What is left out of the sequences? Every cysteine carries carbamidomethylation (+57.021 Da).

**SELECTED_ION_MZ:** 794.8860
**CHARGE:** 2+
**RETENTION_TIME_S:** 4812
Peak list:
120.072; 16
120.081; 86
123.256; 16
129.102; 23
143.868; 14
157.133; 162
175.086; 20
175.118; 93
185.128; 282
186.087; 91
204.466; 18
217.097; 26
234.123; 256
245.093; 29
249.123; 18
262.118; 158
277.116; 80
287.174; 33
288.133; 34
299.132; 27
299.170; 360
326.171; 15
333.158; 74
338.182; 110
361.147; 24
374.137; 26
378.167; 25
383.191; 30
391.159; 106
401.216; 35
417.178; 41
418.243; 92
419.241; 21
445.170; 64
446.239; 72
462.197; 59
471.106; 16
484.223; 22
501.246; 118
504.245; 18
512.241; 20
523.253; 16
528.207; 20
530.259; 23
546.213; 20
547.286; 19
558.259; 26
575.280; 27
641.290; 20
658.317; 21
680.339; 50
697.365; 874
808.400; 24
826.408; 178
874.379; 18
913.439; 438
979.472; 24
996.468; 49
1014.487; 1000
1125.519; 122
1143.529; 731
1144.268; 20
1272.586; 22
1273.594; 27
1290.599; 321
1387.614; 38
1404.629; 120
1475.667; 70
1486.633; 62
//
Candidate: IANFETSEPVYYR (0.99)
Mods: none
Molecular formula: C73H105N17O23
Precursor mass error: +0.3 ppm
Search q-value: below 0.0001
Species: Bacillus atrophaeus
Observed mass: 1587.757 Da
Order not fixed by the main ion series: P9-V10
Labelled peaks: 120.081 (imm. F), 157.133 (a2), 175.118 (y1), 185.128 (b2), 186.087 (internal-AN), 234.123 (internal-NF-28), 249.123 (internal-FE-28), 262.118 (internal-NF), 277.116 (internal-FE), 299.170 (b3), 326.171 (internal-EPV), 333.158 (internal-ANF), 338.182 (y2), 378.167 (internal-FET), 391.159 (internal-NFE), 418.243 (a4), 446.239 (b4), 462.197 (internal-ANFE), 501.246 (y3), 523.253 (internal-PVYY), 547.286 (a5), 558.259 (b5-17), 575.280 (b5), 658.317 (b6-18), 680.339 (y5-17), 697.365 (y5), 808.400 (y6-18), 826.408 (y6), 913.439 (y7), 996.468 (y8-18), 1014.487 (y8), 1125.519 (y9-18), 1143.529 (y9), 1272.586 (y10-18), 1273.594 (y10-18 13C), 1290.599 (y10), 1387.614 (y11-17), 1404.629 (y11), 1475.667 (y12)

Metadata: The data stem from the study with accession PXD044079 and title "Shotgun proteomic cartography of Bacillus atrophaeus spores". The sample comes from Bacillus atrophaeus ATCC 9372. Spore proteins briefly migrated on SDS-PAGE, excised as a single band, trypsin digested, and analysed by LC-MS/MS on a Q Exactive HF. Conditions of this sample: strain: ATCC 9372; material: spores; extract: SDS-PAGE single band, trypsin digest. The protease used was trypsin. MS/MS acquired on Q Exactive HF.